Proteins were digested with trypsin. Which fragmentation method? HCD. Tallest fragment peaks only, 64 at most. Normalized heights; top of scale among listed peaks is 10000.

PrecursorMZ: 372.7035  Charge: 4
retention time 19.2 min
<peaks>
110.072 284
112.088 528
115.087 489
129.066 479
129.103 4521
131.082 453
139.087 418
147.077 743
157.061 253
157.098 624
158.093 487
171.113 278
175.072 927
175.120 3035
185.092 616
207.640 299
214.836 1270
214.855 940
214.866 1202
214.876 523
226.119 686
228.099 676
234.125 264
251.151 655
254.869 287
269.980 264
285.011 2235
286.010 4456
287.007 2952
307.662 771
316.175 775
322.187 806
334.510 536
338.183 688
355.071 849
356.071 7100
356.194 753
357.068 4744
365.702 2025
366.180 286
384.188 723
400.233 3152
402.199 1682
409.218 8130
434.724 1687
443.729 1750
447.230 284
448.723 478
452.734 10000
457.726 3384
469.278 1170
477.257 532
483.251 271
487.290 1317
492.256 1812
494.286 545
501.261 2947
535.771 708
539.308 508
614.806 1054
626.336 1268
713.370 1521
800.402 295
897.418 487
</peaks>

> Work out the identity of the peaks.
112.088 Imm-R-NH3 | 147.077 int SS-CO | 157.061 int SS-H2O | 157.098 int SP-CO | 158.093 y1-NH3 | 175.072 int SS | 175.120 y1 | 185.092 int SP | 226.119 int PQ | 322.187 y5++ | 334.510 y9+++ | 365.702 y6++ | 400.233 y3 | 409.218 y7++ | 443.729 y8-H2O++ | 452.734 y8++ | 469.278 b5-H2O | 487.290 b5 | 492.256 y9-H2O++ | 501.261 y9++ | 535.771 y10-H2O++ | 539.308 y4-NH3 | 614.806 y12-H2O++ | 626.336 y5-NH3 | 713.370 y6-NH3 | 800.402 y7-NH3

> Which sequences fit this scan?
LKGTSPSSSSRPQR
Match confidence: 0.98

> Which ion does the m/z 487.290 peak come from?
At m/z 487.290 the ion is b5, which denotes the first 5 residues (LKGTS), charge 1+.

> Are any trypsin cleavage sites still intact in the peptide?
1, located after K2.